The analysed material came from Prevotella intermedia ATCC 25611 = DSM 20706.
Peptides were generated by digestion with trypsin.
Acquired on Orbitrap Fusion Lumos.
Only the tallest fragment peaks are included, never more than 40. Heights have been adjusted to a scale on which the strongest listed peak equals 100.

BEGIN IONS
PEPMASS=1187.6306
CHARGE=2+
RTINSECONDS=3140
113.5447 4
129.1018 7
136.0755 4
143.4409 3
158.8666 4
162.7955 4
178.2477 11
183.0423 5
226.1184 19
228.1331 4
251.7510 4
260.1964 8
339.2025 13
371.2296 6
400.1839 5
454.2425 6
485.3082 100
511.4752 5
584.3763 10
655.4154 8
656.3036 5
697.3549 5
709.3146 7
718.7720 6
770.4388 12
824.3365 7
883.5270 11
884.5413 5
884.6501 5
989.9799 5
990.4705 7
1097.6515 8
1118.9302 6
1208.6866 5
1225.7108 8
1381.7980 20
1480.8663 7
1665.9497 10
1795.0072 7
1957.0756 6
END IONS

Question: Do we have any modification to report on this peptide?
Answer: Nope.

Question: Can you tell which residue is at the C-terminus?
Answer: K, lysine.

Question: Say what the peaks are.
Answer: 129.1018 [y1-H2O]; 136.0755 [Imm-Y]; 226.1184 [internal PQ]; 228.1331 [internal QV]; 260.1964 [y2]; 339.2025 [internal PQI]; 371.2296 [y3-NH3]; 400.1839 [b5-H2O]; 485.3082 [y4]; 584.3763 [y5]; 655.4154 [y6]; 709.3146 [b8]; 770.4388 [y7]; 883.5270 [y8]; 1097.6515 [y10]; 1208.6866 [y11-NH3]; 1225.7108 [y11]; 1381.7980 [y13]; 1480.8663 [y14]; 1665.9497 [y16]; 1957.0756 [y19]

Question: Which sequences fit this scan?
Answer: {"ATSSAYGAGQVGVQTLIDAVPQIK": "99%"}

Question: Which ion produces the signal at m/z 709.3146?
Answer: The signal at m/z 709.3146 corresponds to b8, namely the first 8 residues (ATSSAYGA), charge 1+.